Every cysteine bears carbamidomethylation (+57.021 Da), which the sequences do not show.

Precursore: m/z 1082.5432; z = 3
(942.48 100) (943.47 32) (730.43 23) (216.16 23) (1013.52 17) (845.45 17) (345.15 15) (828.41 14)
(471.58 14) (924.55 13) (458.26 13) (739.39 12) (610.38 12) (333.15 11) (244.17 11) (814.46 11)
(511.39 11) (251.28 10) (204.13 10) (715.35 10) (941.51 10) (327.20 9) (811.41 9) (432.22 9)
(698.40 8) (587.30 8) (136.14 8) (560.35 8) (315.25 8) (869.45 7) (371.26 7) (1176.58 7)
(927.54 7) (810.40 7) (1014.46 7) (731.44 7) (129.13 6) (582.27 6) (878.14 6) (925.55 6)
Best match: NTELEQLINDKLNSAAISDYAPN[Deamidated]GLQVEGK, probability 95%
Modified residues: deamidation on N23
Precursor mass error: -0.7 ppm
Cleavages seen: 17 of 29
Neutral mass: 3244.608 Da
Order not fixed by the main ion series: N1-T2, N9-A16, I17-D19, G24-L25, G29-K30
Peak identities:
204.13: y2
333.15: y3
432.22: y4
560.35: y5
730.43: y7
845.45: y8
942.48: y9
1013.52: y10
1176.58: y11
216.16: b2
345.15: b3
458.26: b4
587.30: b5
715.35: b6
828.41: b7
941.51: b8
878.14: b16 2+
129.13: y1-H2O
315.25: y3-H2O
327.20: b3-H2O
698.40: b6-NH3
810.40: b7-H2O
811.41: b7-NH3
136.14: Imm-Y
731.44: y7 iso1
943.47: y9 iso1
1014.46: y10 iso1

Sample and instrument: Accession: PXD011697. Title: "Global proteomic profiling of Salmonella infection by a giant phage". Sample details: organism: Salmonella enterica serovar Typhimurium; material: cells; medium: M9CA medium with glucose. Cleaved with trypsin. Spectra were acquired on Orbitrap Fusion Lumos. Fragments were measured at unit resolution, so match them within 0.5 m/z.